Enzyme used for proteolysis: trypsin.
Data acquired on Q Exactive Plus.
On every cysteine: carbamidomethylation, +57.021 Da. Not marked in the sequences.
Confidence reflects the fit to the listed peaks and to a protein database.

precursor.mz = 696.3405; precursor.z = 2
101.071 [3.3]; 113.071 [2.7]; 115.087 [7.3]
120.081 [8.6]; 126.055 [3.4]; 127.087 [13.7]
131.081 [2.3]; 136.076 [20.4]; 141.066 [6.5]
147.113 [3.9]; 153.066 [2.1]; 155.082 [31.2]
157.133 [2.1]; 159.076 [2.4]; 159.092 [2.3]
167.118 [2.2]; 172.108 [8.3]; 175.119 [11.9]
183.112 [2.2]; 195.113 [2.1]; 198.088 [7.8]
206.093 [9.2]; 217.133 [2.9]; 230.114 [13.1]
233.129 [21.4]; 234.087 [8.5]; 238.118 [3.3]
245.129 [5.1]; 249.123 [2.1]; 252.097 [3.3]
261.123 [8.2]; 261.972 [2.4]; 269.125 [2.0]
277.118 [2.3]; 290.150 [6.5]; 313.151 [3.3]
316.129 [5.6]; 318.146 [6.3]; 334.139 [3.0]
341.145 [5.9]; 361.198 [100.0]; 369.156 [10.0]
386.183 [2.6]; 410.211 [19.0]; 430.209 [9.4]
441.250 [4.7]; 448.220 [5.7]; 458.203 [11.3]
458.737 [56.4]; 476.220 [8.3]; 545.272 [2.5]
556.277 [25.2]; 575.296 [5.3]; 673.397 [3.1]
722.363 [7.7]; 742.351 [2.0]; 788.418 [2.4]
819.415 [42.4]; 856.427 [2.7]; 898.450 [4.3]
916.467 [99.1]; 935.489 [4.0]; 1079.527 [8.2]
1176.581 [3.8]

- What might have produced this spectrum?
  GTGPYPPFVDWR [confident, 99%]

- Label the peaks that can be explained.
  {"361.20": "y2", "916.47": "b9", "458.74": "y7++", "819.42": "y6", "155.08": "internal GP", "556.28": "internal PPFVD", "233.13": "internal PY-CO", "136.08": "imm. Y", "410.21": "y6++", "127.09": "internal GP-CO", "175.12": "y1", "458.20": "b5-H2O", "120.08": "imm. F", "476.22": "b5", "1079.53": "y8", "261.12": "internal PY", "198.09": "b3-H2O", "722.36": "y5", "141.07": "b2-H2O", "318.15": "internal GPY", "448.22": "a5", "575.30": "y4", "245.13": "internal PF", "441.25": "internal PPFV", "898.45": "b9-H2O", "1176.58": "y9", "313.15": "b4", "217.13": "internal PF-CO", "159.08": "b2", "159.09": "imm. W", "131.08": "a2", "167.12": "internal PP-CO", "195.11": "internal PP", "742.35": "internal PPFVDW"}

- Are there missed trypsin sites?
  No, none.